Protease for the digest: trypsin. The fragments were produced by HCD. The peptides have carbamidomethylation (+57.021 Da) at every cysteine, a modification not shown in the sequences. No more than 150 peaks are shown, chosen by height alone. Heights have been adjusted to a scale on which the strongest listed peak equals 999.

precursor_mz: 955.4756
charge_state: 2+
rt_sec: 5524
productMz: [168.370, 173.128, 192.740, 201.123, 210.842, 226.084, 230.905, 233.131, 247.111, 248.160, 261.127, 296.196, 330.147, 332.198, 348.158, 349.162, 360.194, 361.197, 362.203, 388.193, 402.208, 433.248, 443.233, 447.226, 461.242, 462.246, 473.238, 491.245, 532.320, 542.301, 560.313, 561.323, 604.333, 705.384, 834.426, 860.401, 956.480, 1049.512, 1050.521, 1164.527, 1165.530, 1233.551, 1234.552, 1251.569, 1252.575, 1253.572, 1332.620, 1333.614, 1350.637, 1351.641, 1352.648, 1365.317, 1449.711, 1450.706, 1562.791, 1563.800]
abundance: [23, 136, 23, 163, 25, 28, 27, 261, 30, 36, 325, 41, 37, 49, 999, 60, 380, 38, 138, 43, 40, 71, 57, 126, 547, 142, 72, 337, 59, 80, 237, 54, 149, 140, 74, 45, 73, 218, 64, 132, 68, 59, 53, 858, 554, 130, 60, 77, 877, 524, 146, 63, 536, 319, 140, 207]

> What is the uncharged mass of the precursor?
The expression (m/z − 1.00728) × 2 evaluates to 1908.937 Da.

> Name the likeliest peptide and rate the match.
TVM[+15.9949]IVVSDSQETIENTK
Confidence: 99%

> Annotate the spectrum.
173.128 → a2
201.123 → b2
233.131 → int. M[+15.9949]I-CO
247.111 → int. VM[+15.9949]
248.160 → y2
261.127 → int. M[+15.9949]I
330.147 → b3-H2O
348.158 → b3
349.162 → b3 isotope
360.194 → int. VM[+15.9949]I
361.197 → int. VM[+15.9949]I isotope
362.203 → y3
433.248 → a4
443.233 → b4-H2O
461.242 → b4
462.246 → b4 isotope
473.238 → y4-H2O
491.245 → y4
542.301 → b5-H2O
560.313 → b5
604.333 → y5
705.384 → y6
834.426 → y7
1049.512 → y9
1050.521 → y9 isotope
1164.527 → y10
1165.530 → y10 isotope
1233.551 → y11-H2O
1234.552 → y11-H2O isotope
1251.569 → y11
1252.575 → y11 isotope
1253.572 → y11 2nd isotope
1332.620 → y12-H2O
1333.614 → y12-NH3
1350.637 → y12
1351.641 → y12 isotope
1352.648 → y12 2nd isotope
1449.711 → y13
1450.706 → y13 isotope
1562.791 → y14
1563.800 → y14 isotope

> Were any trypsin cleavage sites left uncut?
Missed cleavages: none.

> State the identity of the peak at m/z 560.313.
m/z 560.313 = b5; the first 5 residues (TVMIV), charge 1+.

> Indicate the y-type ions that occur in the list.
y2, y3, y4, y5, y6, y7, y9, y10, y11, y12, y13 and y14.